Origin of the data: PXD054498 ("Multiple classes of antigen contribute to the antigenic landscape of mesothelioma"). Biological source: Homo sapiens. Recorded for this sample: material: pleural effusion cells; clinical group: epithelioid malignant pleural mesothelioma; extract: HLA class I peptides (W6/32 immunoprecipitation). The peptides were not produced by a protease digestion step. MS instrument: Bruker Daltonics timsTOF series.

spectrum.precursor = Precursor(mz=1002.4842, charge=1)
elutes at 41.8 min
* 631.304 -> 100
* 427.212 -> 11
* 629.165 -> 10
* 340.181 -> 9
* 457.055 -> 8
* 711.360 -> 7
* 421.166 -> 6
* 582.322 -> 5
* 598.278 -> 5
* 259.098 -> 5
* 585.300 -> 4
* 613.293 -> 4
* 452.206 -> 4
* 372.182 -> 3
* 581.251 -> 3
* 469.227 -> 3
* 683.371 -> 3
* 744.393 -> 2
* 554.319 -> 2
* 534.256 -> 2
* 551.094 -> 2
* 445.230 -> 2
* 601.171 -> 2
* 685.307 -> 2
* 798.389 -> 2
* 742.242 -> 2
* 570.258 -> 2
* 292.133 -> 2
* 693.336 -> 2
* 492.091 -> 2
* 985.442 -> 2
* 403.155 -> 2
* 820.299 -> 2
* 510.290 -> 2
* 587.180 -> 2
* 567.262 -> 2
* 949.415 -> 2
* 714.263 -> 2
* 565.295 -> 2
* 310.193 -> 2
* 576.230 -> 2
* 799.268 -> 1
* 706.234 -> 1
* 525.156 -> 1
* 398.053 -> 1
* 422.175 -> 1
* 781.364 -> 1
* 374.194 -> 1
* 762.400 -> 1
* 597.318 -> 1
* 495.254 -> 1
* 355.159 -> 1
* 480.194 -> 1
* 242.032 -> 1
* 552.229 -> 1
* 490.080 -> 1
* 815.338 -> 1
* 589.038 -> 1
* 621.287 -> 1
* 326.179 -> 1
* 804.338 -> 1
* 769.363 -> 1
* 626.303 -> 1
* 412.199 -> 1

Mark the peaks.
y2 +SW	292.133
y3 +E	421.166
y4 +I	534.256
y5 +P	631.304
y6 +I	744.393
b3 +SNG	259.098
b4 +I	372.182
b5 +P	469.227
b6 +I	582.322
b7 +E	711.360
b8 +S	798.389
y3-H2O	403.155
y5-H2O	613.293
b4-NH3	355.159
b5-NH3	452.206
b6-NH3	565.295
b7-H2O	693.336
b8-NH3	781.364
a6	554.319
a7	683.371
precursor-NH3	985.442
PIE internal	340.181
PIES internal	427.212
y3 M+1	422.175

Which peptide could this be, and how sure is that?
- SNGIPIESW [confident]

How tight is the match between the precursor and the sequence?
From the calculated m/z, 1002.4891, an error of -4.9 ppm follows.

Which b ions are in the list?
b3, b4, b5, b6, b7 and b8.